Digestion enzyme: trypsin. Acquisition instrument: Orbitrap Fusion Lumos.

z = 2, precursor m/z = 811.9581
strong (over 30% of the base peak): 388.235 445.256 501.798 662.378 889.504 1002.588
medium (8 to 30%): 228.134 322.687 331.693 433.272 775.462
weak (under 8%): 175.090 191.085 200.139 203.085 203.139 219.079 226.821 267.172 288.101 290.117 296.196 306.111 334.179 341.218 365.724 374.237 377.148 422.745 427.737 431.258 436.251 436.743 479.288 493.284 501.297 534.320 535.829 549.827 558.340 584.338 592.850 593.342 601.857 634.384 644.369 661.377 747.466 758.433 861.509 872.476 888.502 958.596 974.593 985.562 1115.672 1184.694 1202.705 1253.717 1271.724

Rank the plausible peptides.
- [TMTpro]-QTQINLLSSMAI (98%)

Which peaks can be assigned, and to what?
175.090 -> internal MA-CO, 191.085 -> internal SM-CO, 200.139 -> internal IN-CO, 203.085 -> internal MA, 203.139 -> y2, 219.079 -> internal SM, 228.134 -> internal IN, 288.101 -> internal SSM-H2O, 290.117 -> internal SMA, 306.111 -> internal SSM, 334.179 -> y3, 341.218 -> internal INL, 377.148 -> internal SSMA, 433.272 -> b1, 534.320 -> b2, 634.384 -> a3, 644.369 -> b3-H2O, 662.378 -> b3, 747.466 -> a4, 758.433 -> b4-NH3, 775.462 -> b4, 861.509 -> a5, 872.476 -> b5-NH3, 889.504 -> b5, 974.593 -> a6, 985.562 -> b6-NH3, 1002.588 -> b6, 1115.672 -> b7, 1184.694 -> b8-H2O, 1202.705 -> b8, 1271.724 -> b9-H2O

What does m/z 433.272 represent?
For m/z 433.272, the assignment is b1: the first residue (Q), charge 1+.

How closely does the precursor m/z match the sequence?
With a calculated m/z of 811.9590, the error comes to -1.1 ppm.

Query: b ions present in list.
b1, b2, b3, b4, b5, b6, b7 and b8.

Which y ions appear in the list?
y2 and y3.